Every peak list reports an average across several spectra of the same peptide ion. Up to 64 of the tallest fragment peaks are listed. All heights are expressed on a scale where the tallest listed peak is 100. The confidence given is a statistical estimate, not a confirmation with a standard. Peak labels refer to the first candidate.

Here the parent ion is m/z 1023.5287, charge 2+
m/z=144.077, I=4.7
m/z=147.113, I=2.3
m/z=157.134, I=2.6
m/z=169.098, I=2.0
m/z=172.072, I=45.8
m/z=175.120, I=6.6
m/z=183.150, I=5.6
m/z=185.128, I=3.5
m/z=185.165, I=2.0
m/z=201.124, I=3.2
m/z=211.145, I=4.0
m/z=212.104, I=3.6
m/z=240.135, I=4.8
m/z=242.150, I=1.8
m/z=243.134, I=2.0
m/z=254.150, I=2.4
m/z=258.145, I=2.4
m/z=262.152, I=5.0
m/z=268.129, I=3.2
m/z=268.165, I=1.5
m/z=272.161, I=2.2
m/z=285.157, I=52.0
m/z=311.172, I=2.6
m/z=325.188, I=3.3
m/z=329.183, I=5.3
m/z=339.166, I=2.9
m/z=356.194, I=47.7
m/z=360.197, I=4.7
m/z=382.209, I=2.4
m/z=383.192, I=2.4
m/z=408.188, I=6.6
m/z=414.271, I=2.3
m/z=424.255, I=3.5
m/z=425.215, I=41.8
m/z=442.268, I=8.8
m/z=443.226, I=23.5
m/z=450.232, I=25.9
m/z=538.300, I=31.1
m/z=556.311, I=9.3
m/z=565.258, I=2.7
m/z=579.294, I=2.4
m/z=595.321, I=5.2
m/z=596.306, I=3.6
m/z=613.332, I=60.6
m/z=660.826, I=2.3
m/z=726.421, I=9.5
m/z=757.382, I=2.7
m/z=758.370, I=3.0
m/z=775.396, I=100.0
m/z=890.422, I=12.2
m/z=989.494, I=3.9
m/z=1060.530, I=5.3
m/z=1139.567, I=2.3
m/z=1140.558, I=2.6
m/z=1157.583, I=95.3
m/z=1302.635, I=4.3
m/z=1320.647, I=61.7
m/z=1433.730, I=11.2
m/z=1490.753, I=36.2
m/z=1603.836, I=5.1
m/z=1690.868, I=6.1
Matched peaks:
* 175.12 = y1
* 262.15 = y2
* 450.23 = y4
* 565.26 = y5
* 775.40 = y7
* 890.42 = y8
* 989.49 = y9
* 1060.53 = y10
* 1157.58 = y11
* 579.29 = y11²⁺
* 1320.65 = y12
* 660.83 = y12²⁺
* 1433.73 = y13
* 1490.75 = y14
* 1603.84 = y15
* 1690.87 = y16
* 172.07 = b1
* 285.16 = b2
* 356.19 = b3
* 443.23 = b4
* 556.31 = b5
* 613.33 = b6
* 726.42 = b7
* 757.38 = y7-H2O
* 758.37 = y7-NH3
* 1140.56 = y11-NH3
* 1302.64 = y12-H2O
* 268.13 = b2-NH3
* 339.17 = b3-NH3
* 425.22 = b4-H2O
* 538.30 = b5-H2O
* 595.32 = b6-H2O
* 596.31 = b6-NH3
* 144.08 = a1
* 157.13 = internal IA-CO
* 169.10 = internal PA
* 183.15 = internal PL-CO
* 185.13 = internal IA
* 201.12 = internal SL
* 211.15 = internal PL
* 240.14 = internal SLG-H2O
* 254.15 = internal IAS-H2O
* 258.15 = internal SLG
* 268.17 = internal PAV
* 272.16 = internal IAS
* 329.18 = internal ASLG
* 383.19 = internal PAVD
Likeliest peptide: [Carbamyl]-QIASLGIYPAVDPLDSTSR 0.99
Share of listed intensity explained: 94%
Backbone bonds with an ion: 16 of 18
Source protein: ATP synthase subunit beta (atpD, P0ABB4)
Position in protein: 325-343
Species: Escherichia coli
Order taken from the database: P13-L14, S16-T17

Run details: Species: Escherichia coli. Acquired with HCD fragmentation.